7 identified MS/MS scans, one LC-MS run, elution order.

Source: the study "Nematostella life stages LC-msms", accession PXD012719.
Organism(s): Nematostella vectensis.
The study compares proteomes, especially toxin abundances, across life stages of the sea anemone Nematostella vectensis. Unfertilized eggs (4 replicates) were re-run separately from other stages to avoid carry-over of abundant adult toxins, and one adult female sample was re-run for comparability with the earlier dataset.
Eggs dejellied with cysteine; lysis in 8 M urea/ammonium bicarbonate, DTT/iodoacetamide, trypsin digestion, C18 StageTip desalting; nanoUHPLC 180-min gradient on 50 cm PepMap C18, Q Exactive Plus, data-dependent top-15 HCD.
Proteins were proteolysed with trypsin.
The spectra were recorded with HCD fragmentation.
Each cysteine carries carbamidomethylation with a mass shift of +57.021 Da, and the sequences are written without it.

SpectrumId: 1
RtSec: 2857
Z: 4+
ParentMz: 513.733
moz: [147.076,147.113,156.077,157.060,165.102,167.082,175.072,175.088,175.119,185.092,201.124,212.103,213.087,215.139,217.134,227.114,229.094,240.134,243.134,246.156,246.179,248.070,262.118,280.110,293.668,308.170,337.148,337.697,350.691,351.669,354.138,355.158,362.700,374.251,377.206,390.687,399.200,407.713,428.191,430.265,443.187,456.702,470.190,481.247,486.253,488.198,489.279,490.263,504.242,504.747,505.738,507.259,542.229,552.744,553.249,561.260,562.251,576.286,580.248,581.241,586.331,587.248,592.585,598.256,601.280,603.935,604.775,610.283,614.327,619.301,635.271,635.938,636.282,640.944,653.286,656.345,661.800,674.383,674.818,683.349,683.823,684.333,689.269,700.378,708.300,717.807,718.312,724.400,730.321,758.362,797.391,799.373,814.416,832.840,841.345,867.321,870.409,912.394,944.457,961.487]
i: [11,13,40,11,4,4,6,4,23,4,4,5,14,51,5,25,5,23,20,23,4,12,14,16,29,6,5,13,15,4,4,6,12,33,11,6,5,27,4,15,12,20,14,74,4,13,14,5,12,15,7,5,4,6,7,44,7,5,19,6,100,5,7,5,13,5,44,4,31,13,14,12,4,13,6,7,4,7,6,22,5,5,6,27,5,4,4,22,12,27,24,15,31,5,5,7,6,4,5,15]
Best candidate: LEKDDENSCFNNPDKAR
Est. probability: 99%
Also possible: -
Residues the ladder does not order: L1-E2
Fragment assignments:
m/z 175.119: y1
m/z 246.156: y2
m/z 374.251: y3
m/z 489.279: y4
m/z 586.331: y5
m/z 293.668: y5++
m/z 700.378: y6
m/z 350.691: y6++
m/z 814.416: y7
m/z 407.713: y7++
m/z 961.487: y8
m/z 481.247: y8++
m/z 561.260: y9++
m/z 604.775: y10++
m/z 661.800: y11++
m/z 841.345: y14++
m/z 603.935: y15+++
m/z 243.134: b2
m/z 486.253: b4
m/z 601.280: b5
m/z 730.321: b6
m/z 683.349: y6-NH3
m/z 797.391: y7-NH3
m/z 399.200: y7-NH3++
m/z 944.457: y8-NH3
m/z 552.744: y9-NH3++
m/z 653.286: y11-NH3++
m/z 717.807: y12-NH3++
m/z 832.840: y14-NH3++
m/z 215.139: a2
m/z 185.092: internal PD-CO
m/z 212.103: internal NP
m/z 213.087: internal PD
m/z 229.094: internal NN
m/z 248.070: internal SC
m/z 262.118: internal FN
m/z 488.198: internal EKDD
m/z 553.249: y9-NH3++ 13C
m/z 718.312: y12-NH3++ 13C

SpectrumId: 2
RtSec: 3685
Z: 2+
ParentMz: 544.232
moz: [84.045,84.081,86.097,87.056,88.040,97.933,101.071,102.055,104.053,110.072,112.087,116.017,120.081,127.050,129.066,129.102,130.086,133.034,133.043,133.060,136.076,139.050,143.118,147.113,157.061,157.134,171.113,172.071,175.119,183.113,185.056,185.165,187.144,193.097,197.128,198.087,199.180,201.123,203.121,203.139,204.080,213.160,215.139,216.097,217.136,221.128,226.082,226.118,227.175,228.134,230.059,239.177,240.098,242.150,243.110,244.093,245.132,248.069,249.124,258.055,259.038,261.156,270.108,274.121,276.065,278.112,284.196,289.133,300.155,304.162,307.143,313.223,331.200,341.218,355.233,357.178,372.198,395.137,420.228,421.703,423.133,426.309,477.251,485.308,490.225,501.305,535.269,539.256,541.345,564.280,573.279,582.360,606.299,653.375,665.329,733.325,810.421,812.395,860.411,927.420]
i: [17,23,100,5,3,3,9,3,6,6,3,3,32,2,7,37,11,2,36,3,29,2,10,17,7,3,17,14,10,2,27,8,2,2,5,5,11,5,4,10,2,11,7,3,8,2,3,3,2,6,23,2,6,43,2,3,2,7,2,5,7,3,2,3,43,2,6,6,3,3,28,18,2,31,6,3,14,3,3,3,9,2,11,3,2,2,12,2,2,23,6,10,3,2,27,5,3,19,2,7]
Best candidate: CDFTSGLCK
Est. probability: 99%
Also possible: -
Residues the ladder does not order: none
Fragment assignments:
m/z 147.113: y1
m/z 307.143: y2
m/z 420.228: y3
m/z 477.251: y4
m/z 564.280: y5
m/z 665.329: y6
m/z 812.395: y7
m/z 927.420: y8
m/z 276.065: b2
m/z 423.133: b3
m/z 129.102: y1-H2O
m/z 130.086: y1-NH3
m/z 289.133: y2-H2O
m/z 258.055: b2-H2O
m/z 133.043: a1
m/z 248.069: a2
m/z 395.137: a3
m/z 84.081: immonium K-NH3
m/z 86.097: immonium L/I
m/z 88.040: immonium D
m/z 120.081: immonium F

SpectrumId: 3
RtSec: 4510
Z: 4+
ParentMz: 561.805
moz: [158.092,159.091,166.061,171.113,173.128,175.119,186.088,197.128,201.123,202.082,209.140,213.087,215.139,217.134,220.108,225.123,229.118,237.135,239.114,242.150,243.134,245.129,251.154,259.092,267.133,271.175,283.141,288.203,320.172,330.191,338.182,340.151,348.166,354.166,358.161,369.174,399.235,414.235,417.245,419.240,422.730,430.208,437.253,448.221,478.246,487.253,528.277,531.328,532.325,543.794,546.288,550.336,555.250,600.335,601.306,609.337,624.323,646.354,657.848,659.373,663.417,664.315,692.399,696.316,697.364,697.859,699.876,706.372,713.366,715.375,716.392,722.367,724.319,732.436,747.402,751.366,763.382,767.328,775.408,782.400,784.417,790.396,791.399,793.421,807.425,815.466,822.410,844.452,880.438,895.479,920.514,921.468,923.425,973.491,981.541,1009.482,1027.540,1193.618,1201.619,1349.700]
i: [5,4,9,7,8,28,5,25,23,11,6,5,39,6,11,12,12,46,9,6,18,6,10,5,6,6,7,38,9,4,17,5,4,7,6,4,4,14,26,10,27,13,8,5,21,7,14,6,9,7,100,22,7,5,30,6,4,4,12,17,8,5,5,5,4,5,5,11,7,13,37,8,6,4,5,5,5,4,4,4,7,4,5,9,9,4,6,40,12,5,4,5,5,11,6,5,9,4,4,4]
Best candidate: VHTVLISTQHTPDVGIEEIR
Est. probability: 99%
Also possible: -
Residues the ladder does not order: V1-H2, S7-T8, Q9-T11, P12-D13
Fragment assignments:
m/z 175.119: y1
m/z 288.203: y2
m/z 417.245: y3
m/z 546.288: y4
m/z 659.373: y5
m/z 330.191: y5++
m/z 716.392: y6
m/z 815.466: y7
m/z 1027.540: y9
m/z 697.364: y12++
m/z 791.399: y14++
m/z 237.135: b2
m/z 338.182: b3
m/z 437.253: b4
m/z 550.336: b5
m/z 663.417: b6
m/z 609.337: b11++
m/z 715.375: b13++
m/z 793.421: b15++
m/z 158.092: y1-NH3
m/z 271.175: y2-NH3
m/z 399.235: y3-H2O
m/z 528.277: y4-H2O
m/z 624.323: y11-H2O++
m/z 782.400: y14-H2O++
m/z 895.479: y16-H2O++
m/z 320.172: b3-H2O
m/z 419.240: b4-H2O
m/z 532.325: b5-H2O
m/z 732.436: b7-H2O
m/z 600.335: b11-H2O++
m/z 706.372: b13-H2O++
m/z 784.417: b15-H2O++
m/z 209.140: a2
m/z 171.113: internal GI
m/z 173.128: internal TV-CO
m/z 201.123: internal TV
m/z 213.087: internal PD
m/z 215.139: internal IE-CO
m/z 225.123: internal IE-H2O
m/z 239.114: internal HT
m/z 243.134: internal IE
m/z 259.092: internal EE
m/z 369.174: internal PDVG
m/z 697.859: y12++ 13C

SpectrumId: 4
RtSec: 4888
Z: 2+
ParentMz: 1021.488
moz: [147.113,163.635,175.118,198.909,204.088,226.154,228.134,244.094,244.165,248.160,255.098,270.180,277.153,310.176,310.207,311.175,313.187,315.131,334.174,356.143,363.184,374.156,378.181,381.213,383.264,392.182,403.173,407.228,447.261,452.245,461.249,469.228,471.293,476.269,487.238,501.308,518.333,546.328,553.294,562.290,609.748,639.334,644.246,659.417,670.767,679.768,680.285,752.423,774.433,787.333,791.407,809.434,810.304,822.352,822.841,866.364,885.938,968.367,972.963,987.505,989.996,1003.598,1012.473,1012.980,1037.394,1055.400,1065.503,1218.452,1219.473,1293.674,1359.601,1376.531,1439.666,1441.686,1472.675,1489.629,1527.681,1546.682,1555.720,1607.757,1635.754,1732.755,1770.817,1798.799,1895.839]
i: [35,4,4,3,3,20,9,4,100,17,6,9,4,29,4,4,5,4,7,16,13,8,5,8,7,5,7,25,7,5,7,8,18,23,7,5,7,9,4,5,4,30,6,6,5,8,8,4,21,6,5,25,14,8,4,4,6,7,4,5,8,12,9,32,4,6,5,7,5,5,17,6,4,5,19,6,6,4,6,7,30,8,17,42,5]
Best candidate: [Acetyl]-TETLNSEQERELYYPK
Est. probability: 99%
Also possible: -
Residues the ladder does not order: T1-T3, S6-E11
Fragment assignments:
m/z 147.113: y1
m/z 244.165: y2
m/z 407.228: y3
m/z 1441.686: y11
m/z 1555.720: y12
m/z 374.156: b3
m/z 487.238: b4
m/z 1359.601: b11
m/z 1472.675: b12
m/z 1635.754: b13
m/z 1798.799: b14
m/z 1895.839: b15
m/z 226.154: y2-H2O
m/z 255.098: b2-H2O
m/z 356.143: b3-H2O
m/z 469.228: b4-H2O
m/z 1607.757: a13
m/z 1770.817: a14
m/z 1012.473: parent-H2O++
m/z 1012.980: parent-NH3++

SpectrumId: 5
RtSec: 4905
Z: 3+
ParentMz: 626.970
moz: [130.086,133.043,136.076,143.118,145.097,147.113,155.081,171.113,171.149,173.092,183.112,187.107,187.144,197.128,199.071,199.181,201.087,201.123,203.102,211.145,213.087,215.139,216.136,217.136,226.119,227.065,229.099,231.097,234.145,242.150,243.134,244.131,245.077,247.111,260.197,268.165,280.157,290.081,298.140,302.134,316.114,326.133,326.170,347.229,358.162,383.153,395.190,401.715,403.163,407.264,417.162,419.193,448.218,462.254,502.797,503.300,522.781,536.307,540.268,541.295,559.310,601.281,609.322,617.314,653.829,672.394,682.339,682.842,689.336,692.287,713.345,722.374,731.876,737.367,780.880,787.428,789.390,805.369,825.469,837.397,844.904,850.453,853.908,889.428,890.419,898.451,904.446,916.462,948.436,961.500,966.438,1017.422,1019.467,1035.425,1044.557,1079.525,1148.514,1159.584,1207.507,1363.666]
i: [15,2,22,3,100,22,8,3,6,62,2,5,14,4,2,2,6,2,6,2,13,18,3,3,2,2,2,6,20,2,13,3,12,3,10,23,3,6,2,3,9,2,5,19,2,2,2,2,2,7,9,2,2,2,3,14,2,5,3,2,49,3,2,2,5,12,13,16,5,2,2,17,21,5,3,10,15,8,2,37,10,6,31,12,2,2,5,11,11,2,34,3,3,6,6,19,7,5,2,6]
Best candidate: TAEDVGFDKEDIPDLSK
Est. probability: 99%
Also possible: -
Residues the ladder does not order: none
Fragment assignments:
m/z 147.113: y1
m/z 234.145: y2
m/z 347.229: y3
m/z 462.254: y4
m/z 559.310: y5
m/z 280.157: y5++
m/z 672.394: y6
m/z 787.428: y7
m/z 916.462: y8
m/z 1044.557: y9
m/z 522.781: y9++
m/z 1159.584: y10
m/z 653.829: y11++
m/z 1363.666: y12
m/z 682.339: y12++
m/z 731.876: y13++
m/z 789.390: y14++
m/z 853.908: y15++
m/z 889.428: y16++
m/z 173.092: b2
m/z 302.134: b3
m/z 417.162: b4
m/z 1207.507: b11
m/z 130.086: y1-NH3
m/z 216.136: y2-H2O
m/z 541.295: y5-H2O
m/z 898.451: y8-H2O
m/z 780.880: y14-NH3++
m/z 844.904: y15-H2O++
m/z 155.081: b2-H2O
m/z 145.097: a2
m/z 183.112: internal LS-H2O
m/z 201.087: internal AE
m/z 201.123: internal LS
m/z 211.145: internal IP
m/z 213.087: internal PD
m/z 227.065: internal ED-H2O
m/z 244.131: internal DK
m/z 245.077: internal ED
m/z 316.114: internal AED
m/z 326.170: internal DIP
m/z 358.162: internal EDI
m/z 419.193: internal DVGF
m/z 448.218: internal GFDK
m/z 682.842: y12++ 13C

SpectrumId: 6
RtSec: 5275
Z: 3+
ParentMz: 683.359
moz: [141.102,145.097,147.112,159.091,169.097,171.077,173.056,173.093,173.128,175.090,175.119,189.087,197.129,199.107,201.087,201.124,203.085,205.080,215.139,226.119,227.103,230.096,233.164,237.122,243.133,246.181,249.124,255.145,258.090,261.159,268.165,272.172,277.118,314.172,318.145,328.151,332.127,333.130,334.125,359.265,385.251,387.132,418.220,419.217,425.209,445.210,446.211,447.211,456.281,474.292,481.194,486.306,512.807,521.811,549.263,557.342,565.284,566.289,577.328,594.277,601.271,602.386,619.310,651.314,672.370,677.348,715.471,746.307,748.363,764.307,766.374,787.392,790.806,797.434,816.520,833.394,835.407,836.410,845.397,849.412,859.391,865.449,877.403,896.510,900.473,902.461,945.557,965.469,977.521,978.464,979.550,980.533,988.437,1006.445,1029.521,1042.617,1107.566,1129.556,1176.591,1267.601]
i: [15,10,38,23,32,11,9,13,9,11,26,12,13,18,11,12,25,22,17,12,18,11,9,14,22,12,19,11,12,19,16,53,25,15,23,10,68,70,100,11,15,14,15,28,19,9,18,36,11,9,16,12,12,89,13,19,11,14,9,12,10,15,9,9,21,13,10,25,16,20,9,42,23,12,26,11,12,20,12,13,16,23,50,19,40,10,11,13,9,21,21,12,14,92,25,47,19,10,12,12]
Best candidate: EEARDYLEPETIKDLVK
Est. probability: 99%
Also possible: -
Residues the ladder does not order: E1-L7
Fragment assignments:
m/z 147.112: y1
m/z 246.181: y2
m/z 359.265: y3
m/z 474.292: y4
m/z 602.386: y5
m/z 715.471: y6
m/z 816.520: y7
m/z 945.557: y8
m/z 1042.617: y9
m/z 521.811: y9++
m/z 877.403: b7
m/z 1006.445: b8
m/z 845.397: b14++
m/z 456.281: y4-H2O
m/z 512.807: y9-H2O++
m/z 577.328: y10-H2O++
m/z 746.307: b6-H2O
m/z 859.391: b7-H2O
m/z 988.437: b8-H2O
m/z 849.412: a7
m/z 677.348: parent-H2O+++
m/z 328.151: internal PET

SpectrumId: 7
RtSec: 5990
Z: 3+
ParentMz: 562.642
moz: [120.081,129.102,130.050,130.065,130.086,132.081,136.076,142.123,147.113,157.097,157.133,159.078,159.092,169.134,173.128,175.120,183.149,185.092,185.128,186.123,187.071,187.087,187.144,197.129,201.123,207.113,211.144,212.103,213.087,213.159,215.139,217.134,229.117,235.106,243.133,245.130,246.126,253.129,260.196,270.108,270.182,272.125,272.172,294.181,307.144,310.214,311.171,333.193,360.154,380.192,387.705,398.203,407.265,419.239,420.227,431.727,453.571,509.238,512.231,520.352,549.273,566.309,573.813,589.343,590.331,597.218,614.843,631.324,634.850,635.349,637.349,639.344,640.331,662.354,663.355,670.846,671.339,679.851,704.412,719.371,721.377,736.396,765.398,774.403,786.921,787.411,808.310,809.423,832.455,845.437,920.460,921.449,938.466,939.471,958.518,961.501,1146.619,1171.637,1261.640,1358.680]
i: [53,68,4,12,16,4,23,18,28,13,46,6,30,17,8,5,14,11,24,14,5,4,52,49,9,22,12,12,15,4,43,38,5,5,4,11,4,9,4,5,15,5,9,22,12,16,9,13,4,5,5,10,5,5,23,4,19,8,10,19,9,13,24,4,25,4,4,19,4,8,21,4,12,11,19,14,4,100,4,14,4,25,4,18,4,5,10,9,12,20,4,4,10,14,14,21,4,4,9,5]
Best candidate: ITLPDGKEIEGLSWK
Est. probability: 99%
Also possible: -
Residues the ladder does not order: G6-K7, G11-L12
Fragment assignments:
m/z 147.113: y1
m/z 333.193: y2
m/z 420.227: y3
m/z 590.331: y5
m/z 719.371: y6
m/z 832.455: y7
m/z 961.501: y8
m/z 1146.619: y10
m/z 573.813: y10++
m/z 1261.640: y11
m/z 631.324: y11++
m/z 1358.680: y12
m/z 679.851: y12++
m/z 453.571: y12+++
m/z 736.396: y13++
m/z 786.921: y14++
m/z 215.139: b2
m/z 129.102: y1-H2O
m/z 130.086: y1-NH3
m/z 670.846: y12-H2O++
m/z 671.339: y12-NH3++
m/z 197.129: b2-H2O
m/z 310.214: b3-H2O
m/z 407.265: b4-H2O
m/z 187.144: a2
m/z 270.108: internal PDG
m/z 398.203: internal PDGK
m/z 640.331: internal PDGKEI
m/z 159.092: immonium W